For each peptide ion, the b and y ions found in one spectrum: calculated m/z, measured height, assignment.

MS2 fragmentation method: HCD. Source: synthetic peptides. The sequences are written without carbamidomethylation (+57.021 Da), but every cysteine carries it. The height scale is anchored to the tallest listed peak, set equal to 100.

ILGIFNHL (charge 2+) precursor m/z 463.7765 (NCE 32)
(132.102 9) "y1"
(227.175 32) "b2"
(269.161 69) "y2"
(284.197 17) "b3"
(322.182 2) "y5^2"
(383.204 24) "y3"
(530.272 34) "y4"
(643.356 8) "y5"
(700.378 100) "y6"
(795.451 2) "b7"
(813.462 29) "y7"

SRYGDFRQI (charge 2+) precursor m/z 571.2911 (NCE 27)
(244.140 8) "b2"
(260.160 2) "y2"
(407.204 1) "b3"
(441.714 18) "b7^2"
(449.725 3) "y7^2"
(464.225 2) "b4"
(505.744 7) "b8^2"
(563.330 90) "y4"
(579.252 100) "b5"
(678.357 2) "y5"
(726.321 3) "b6"
(735.378 7) "y6"
(882.422 2) "b7"
(898.442 19) "y7"

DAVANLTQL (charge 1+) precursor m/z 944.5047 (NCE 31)
(187.071 36) "b2"
(260.160 28) "y2"
(286.140 100) "b3"
(357.177 50) "b4"
(361.208 22) "y3"
(471.220 45) "b5"
(474.292 4) "y4"
(584.304 88) "b6"
(588.335 4) "y5"
(685.352 22) "b7"
(813.410 3) "b8"

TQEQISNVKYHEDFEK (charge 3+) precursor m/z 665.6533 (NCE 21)
(147.113 1) "y1"
(230.114 36) "b2"
(359.156 7) "b3"
(423.224 2) "y3"
(487.215 4) "b4"
(548.259 1) "y8^2"
(600.299 3) "b5"
(654.815 3) "y10^2"
(698.331 15) "y11^2"
(754.873 10) "y12^2"
(786.868 5) "b13^2"
(818.902 17) "y13^2"
(883.423 100) "y14^2"
(924.924 3) "b15^2"
(967.416 1) "y7"